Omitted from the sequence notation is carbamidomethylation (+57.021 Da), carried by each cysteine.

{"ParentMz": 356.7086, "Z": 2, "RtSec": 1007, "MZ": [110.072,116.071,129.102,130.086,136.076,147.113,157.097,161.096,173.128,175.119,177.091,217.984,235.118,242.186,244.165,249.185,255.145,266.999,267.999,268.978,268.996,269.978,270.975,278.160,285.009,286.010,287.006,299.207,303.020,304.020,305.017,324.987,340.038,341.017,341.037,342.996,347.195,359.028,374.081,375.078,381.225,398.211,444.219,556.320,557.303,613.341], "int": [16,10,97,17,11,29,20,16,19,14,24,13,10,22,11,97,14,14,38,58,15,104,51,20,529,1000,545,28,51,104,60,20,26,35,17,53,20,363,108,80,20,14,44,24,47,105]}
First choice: VGGLNPR [0.90]
Formula: C30H53N11O9
Mass error: -0.2 ppm
Share of listed intensity explained: 7%
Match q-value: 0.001
Protein's organism: Phaffia rhodozyma
Ion assignments: 175.119 = y_1 | 556.320 = y_5 | 613.341 = y_6 | 157.097 = b_2 | 255.145 = y_2-NH3 | 129.102 = a_2

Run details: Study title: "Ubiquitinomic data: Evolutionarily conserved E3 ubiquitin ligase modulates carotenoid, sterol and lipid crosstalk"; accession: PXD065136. Species sampled: Phaffia rhodozyma. The sample: strain: CBS 6938; genotype: wild type; material: cells; time: 12 h culture; extract: K-ε-GG ubiquitin remnant peptide enrichment. Digestion of the proteins employed trypsin. The peptide ions were fragmented by HCD; the mass spectrometer was Q Exactive HF-X.